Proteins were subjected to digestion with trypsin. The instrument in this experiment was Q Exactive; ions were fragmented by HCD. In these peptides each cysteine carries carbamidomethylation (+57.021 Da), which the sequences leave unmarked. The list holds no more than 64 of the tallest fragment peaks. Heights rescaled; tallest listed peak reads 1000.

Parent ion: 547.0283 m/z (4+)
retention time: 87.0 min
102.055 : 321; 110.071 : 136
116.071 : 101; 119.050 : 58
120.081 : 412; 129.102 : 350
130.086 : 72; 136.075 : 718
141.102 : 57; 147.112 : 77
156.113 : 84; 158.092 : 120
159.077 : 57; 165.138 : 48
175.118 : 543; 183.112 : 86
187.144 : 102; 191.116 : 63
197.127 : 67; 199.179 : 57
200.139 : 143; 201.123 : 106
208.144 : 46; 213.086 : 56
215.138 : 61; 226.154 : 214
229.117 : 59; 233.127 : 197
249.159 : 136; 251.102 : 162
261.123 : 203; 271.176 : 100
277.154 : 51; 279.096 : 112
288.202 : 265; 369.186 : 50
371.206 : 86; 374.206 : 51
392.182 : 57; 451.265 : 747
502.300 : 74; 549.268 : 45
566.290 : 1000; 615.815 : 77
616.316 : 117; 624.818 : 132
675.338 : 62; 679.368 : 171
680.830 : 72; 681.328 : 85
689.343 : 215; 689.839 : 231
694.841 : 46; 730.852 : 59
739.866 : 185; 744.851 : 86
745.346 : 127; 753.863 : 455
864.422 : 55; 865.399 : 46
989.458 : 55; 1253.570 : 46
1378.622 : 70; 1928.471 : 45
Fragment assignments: [(175.12, "y1 +R"), (288.20, "y2 +L"), (451.27, "y3 +Y"), (566.29, "y4 +D"), (679.37, "y5 +I"), (226.15, "b2 +KP"), (502.30, "b4 +YL"), (624.82, "b10(2+)"), (689.34, "b11(2+) +E"), (753.86, "b12(2+) +E"), (158.09, "y1-17"), (271.18, "y2-17"), (549.27, "y4-17"), (694.84, "y11-18(2+)"), (208.14, "b2-18"), (371.21, "b3-18"), (615.82, "b10-18(2+)"), (680.83, "b11-17(2+)"), (744.85, "b12-18(2+)"), (745.35, "b12-17(2+)"), (201.12, "int ID-28"), (213.09, "int PD"), (229.12, "int ID"), (233.13, "int PY-28"), (249.16, "int YL-28"), (251.10, "int DY-28"), (261.12, "int PY"), (277.15, "int YL"), (279.10, "int DY"), (369.19, "int RPD"), (374.21, "int PYL"), (392.18, "int IDY"), (102.06, "E immonium"), (136.08, "Y immonium"), (681.33, "b11-17(2+) M+1"), (689.84, "b11(2+) M+1")]
ID: KPYLNYTRPDEEIDYLR [confident]
Chemical formula: C99H149N25O31 | Precursor error: -0.5 ppm | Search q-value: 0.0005 | Neutral mass: 2184.084 Da